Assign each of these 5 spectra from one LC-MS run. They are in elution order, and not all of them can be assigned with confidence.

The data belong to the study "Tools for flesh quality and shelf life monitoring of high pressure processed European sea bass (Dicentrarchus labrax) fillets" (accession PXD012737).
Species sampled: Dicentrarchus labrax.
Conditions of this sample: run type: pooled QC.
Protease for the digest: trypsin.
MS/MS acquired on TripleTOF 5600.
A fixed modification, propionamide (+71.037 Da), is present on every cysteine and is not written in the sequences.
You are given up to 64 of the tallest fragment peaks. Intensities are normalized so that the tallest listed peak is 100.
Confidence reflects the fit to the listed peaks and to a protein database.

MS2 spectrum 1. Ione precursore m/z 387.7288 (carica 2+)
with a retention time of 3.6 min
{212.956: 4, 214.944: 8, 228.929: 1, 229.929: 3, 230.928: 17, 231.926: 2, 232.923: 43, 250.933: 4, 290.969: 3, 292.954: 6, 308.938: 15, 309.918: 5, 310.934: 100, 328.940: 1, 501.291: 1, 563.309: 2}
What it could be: unknown
Precursor neutral mass: 773.443 Da

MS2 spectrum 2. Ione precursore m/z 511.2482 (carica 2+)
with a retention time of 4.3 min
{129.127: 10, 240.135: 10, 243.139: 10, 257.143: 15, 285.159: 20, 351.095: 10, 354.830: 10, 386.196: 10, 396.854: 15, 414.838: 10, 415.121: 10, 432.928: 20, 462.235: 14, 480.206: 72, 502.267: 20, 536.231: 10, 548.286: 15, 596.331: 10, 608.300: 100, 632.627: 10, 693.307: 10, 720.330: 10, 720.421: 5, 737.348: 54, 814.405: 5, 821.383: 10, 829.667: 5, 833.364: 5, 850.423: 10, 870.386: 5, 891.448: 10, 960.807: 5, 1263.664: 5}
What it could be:
1. GNLEKMCR: likely, 75%
Precursor neutral mass: 1020.482 Da
Annotation: 480.21 -> y3, 608.30 -> y4, 737.35 -> y5, 850.42 -> y6, 285.16 -> b3, 720.33 -> y5-NH3, 502.27 -> internal LEKM

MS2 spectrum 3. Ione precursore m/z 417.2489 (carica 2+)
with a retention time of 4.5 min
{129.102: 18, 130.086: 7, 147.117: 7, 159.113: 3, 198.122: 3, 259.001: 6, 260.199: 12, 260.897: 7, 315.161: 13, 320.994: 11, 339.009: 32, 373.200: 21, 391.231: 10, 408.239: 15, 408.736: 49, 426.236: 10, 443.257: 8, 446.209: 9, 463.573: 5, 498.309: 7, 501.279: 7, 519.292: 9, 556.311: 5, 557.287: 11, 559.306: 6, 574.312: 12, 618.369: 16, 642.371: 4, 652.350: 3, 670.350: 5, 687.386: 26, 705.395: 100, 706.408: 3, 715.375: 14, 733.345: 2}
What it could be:
1. KSVQMIK: near certain, 98%
Calculated mass: 832.4841 Da
Bonds covered: 6 of 6
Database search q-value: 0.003
Precursor neutral mass: 832.483 Da
Annotation: 260.20 -> y2, 391.23 -> y3, 519.29 -> y4, 618.37 -> y5, 705.40 -> y6, 443.26 -> b4, 574.31 -> b5, 687.39 -> b6, 129.10 -> y1-H2O, 130.09 -> y1-NH3, 198.12 -> b2-H2O, 426.24 -> b4-NH3, 670.35 -> b6-NH3, 408.24 -> parent-H2O++, 408.74 -> parent-NH3++, 446.21 -> internal SVQM

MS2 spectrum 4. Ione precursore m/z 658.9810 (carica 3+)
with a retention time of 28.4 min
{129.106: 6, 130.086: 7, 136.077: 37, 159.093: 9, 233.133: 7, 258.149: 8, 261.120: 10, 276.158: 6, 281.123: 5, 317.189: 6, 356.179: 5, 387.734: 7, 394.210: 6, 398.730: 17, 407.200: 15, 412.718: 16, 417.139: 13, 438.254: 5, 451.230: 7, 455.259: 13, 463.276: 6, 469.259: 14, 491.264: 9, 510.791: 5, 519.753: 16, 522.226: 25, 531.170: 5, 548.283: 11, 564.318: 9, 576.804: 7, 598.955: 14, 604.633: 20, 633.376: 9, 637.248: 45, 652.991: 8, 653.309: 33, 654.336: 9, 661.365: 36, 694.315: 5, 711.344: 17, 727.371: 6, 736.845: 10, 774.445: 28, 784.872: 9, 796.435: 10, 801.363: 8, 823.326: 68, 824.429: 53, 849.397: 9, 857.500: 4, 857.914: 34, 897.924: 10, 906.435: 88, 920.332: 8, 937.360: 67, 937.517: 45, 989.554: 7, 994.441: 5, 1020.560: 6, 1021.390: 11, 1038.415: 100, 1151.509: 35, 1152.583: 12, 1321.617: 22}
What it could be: no confident match
Precursor neutral mass: 1973.921 Da

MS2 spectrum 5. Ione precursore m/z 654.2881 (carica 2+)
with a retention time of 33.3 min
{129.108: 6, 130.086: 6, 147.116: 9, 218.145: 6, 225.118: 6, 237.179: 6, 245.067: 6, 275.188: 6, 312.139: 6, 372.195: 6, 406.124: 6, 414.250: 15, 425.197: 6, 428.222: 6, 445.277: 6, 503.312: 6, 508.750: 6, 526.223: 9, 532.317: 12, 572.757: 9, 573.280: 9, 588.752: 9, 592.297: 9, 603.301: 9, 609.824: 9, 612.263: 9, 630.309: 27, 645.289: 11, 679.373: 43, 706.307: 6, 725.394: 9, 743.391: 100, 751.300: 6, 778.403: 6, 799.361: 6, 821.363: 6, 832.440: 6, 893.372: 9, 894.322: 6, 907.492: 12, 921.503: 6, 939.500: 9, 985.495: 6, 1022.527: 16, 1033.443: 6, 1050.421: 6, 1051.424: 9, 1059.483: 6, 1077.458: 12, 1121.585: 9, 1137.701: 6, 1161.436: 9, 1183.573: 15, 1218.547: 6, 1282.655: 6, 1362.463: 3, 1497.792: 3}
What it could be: no confident match
Precursor neutral mass: 1306.562 Da